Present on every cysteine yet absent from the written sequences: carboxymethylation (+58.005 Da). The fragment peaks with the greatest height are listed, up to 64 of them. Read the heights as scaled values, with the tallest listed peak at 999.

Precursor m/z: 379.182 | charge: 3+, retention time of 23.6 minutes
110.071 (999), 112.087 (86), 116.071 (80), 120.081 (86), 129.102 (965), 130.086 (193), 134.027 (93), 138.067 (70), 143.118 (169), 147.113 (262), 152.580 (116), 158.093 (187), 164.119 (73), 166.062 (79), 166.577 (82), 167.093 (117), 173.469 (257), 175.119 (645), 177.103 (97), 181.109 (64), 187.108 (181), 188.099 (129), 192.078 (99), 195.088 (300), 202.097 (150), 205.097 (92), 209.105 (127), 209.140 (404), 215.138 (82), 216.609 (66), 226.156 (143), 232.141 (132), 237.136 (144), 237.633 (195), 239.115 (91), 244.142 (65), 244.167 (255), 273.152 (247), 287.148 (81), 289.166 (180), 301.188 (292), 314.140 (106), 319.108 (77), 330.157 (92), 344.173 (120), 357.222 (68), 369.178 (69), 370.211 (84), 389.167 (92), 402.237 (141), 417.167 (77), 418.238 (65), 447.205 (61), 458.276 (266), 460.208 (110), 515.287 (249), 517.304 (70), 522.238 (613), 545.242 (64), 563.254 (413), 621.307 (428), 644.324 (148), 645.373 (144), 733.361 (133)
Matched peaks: y1 +K 147.113, y2 +P 244.167, y3 +G 301.188, y4 +T 402.237, y5 +C 563.254, y7 +GI 733.361, b2 +AH 209.105, b4^2 +GH 202.097, b5 +G 460.208, b6^2 +I 287.148, y1-H2O 129.102, y1-NH3 130.086, y2-H2O 226.156, y5-H2O 545.242, y6-NH3^2 330.157, a2 181.109, internal HGHG 389.167, H immonium 110.071
Assignment: AHGHGICTGPK
Chance of being right: 98%
Calculated mass: 1134.5240 Da
Observed mass: 1134.524 Da
Order not fixed by the main ion series: A1-H2, G3-H4

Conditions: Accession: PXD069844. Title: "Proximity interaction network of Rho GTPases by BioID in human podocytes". Biological source: Homo sapiens. Sample details: material: immortalized podocytes, streptavidin pulldown; treatment: BioID bait Cdc42; genotype: wild type. The enzyme used for digestion was trypsin. Recorded on Orbitrap Fusion.